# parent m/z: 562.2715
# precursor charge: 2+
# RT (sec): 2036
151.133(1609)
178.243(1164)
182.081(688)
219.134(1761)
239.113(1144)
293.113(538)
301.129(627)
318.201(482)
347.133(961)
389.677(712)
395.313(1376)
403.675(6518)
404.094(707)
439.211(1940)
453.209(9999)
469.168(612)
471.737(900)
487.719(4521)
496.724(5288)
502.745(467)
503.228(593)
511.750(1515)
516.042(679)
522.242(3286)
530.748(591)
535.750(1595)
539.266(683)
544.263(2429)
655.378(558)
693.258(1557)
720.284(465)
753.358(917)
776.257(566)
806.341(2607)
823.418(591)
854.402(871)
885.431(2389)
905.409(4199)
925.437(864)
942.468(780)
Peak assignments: 219.134 = y2+ +SL | 318.201 = y3+ +V | 655.378 = y6+ +SHL | 885.431 = y8+ +DD | 511.750 = y9++ +H | 239.113 = b2+ +TH | 469.168 = b4+ +DD | 693.258 = b6+ +SH | 347.133 = b6++ | 806.341 = b7+ +L | 403.675 = b7++ | 905.409 = b8+ +V | 453.209 = b8++ | 496.724 = b9++ +S | 502.745 = y9-H2O++ | 487.719 = b9-H2O++
Suggested sequence: THDDSHLVSL
Confidence in the match: 99%
Modifications: none | Monoisotopic mass: 1122.5306 Da | Precursor error: -1.9 ppm | Matched intensity: 64% | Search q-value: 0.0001 | Stretches of unproven order: S5-H6

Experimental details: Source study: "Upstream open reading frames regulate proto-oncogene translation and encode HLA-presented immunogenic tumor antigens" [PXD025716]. Organism: Homo sapiens. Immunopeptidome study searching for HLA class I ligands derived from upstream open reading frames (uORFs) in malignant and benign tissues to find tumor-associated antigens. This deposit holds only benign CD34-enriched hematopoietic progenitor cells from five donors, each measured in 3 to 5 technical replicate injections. Experimental condition: material: CD34-enriched hematopoietic progenitor cells from mobilized blood; clinical group: benign (no hematological malignancy); extract: HLA class I peptides (W6/32 immunoaffinity); method: nano-LC-MS/MS, Orbitrap Fusion Lumos, CID, positive. The workflow contained no protease digestion step. Peptide fragmentation: CID.